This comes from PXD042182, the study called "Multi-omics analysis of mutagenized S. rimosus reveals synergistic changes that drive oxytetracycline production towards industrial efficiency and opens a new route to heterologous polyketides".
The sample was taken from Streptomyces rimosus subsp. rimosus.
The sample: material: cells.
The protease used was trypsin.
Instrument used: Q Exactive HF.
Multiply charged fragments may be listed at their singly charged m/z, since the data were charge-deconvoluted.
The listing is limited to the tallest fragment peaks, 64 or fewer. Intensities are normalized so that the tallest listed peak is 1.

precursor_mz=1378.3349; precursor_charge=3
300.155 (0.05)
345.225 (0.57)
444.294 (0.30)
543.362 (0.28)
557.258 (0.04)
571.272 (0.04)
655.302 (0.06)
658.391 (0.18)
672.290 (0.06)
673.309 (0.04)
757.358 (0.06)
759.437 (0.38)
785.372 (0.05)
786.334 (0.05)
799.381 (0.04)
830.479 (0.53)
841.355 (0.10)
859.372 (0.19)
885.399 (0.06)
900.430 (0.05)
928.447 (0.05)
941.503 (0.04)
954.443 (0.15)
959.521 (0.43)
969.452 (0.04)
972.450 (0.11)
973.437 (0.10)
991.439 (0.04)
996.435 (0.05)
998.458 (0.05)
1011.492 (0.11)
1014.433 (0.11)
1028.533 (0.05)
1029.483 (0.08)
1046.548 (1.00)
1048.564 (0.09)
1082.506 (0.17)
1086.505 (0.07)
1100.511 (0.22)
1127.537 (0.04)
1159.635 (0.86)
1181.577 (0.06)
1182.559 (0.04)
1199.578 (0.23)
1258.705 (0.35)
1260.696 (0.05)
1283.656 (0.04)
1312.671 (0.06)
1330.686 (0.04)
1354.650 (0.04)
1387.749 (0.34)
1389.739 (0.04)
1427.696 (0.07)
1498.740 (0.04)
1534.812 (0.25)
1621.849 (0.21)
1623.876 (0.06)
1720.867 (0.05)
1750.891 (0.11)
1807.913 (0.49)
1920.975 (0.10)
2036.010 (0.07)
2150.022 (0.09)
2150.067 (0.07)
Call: GELTEDDVLGAVLDAGAEEVNDLGESFEVLSEATDVVAVR [confident]
PTMs: none | Elemental formula: C176H282N44O70 | Precursor error: -0.7 ppm | Matched intensity: 82% | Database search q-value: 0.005 | Source protein: Probable transcriptional regulatory protein SRIMR7_34210 (SRIMR7_34210, A0ABY3ZBQ4) | Location: 146-185 | Species: Streptomyces rimosus | Neutral mass: 4131.983 Da | Order not shown by the fragments: G1-L3, T4-V8, G16-V20, A38-R40
Peak assignments: 300.16 [b3]; 345.23 [y3]; 444.29 [y4]; 543.36 [y5]; 658.39 [y6]; 759.44 [y7]; 830.48 [y8]; 841.36 [b8-H2O]; 859.37 [b8]; 941.50 [y9-H2O]; 954.44 [b9-H2O]; 959.52 [y9]; 972.45 [b9]; 1028.53 [y10-H2O]; 1029.48 [b10]; 1046.55 [y10]; 1082.51 [b11-H2O]; 1100.51 [b11]; 1159.64 [y11]; 1181.58 [b12-H2O]; 1199.58 [b12]; 1258.71 [y12]; 1312.67 [b13]; 1387.75 [y13]; 1427.70 [b14]; 1498.74 [b15]; 1534.81 [y14]; 1621.85 [y15]; 1750.89 [y16]; 1807.91 [y17]; 1920.98 [y18]; 2036.01 [y19]; 2150.07 [y20]